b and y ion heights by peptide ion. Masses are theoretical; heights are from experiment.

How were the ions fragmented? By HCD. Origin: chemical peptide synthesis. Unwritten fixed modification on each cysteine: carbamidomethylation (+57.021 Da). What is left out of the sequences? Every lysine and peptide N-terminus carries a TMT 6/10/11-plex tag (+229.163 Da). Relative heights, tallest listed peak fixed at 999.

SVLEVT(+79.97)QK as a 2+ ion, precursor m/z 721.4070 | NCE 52
(317.20, 999) b1
(376.28, 210) y1
(416.27, 519) b2
(504.33, 100) y2
(529.35, 330) b3
(658.40, 280) b4
(757.47, 40) b5

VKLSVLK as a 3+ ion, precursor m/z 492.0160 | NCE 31
(329.24, 280) b1
(343.75, 500) b2^2
(376.28, 470) y1
(400.29, 789) b3^2
(443.81, 999) b4^2
(489.36, 699) y2
(493.34, 819) b5^2
(549.89, 490) b6^2
(573.40, 969) y6^2
(588.43, 420) y3
(675.46, 699) y4
(788.54, 290) y5

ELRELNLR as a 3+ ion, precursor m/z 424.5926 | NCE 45
(175.12, 939) y1
(288.20, 190) y2
(314.70, 270) b3^2
(359.21, 999) b1
(379.22, 220) b4^2
(400.74, 30) y6^2
(402.25, 270) y3
(435.77, 50) b5^2
(457.28, 140) y7^2
(472.30, 310) b2
(492.79, 120) b6^2
(515.33, 280) y4
(644.37, 270) y5
(757.44, 40) b4
(870.52, 10) b5

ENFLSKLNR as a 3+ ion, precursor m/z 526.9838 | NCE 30
(175.12, 779) y1
(289.16, 60) y2
(359.21, 160) b1
(380.26, 40) y4^2
(402.25, 40) y3
(423.77, 70) y5^2
(473.26, 280) b2
(480.31, 60) y6^2
(553.85, 100) y7^2
(589.35, 509) b6^2
(610.87, 280) y8^2
(620.32, 460) b3
(645.89, 320) b7^2
(702.92, 999) b8^2
(733.41, 100) b4
(820.44, 30) b5
(846.54, 50) y5
(959.62, 20) y6
(1220.73, 10) y8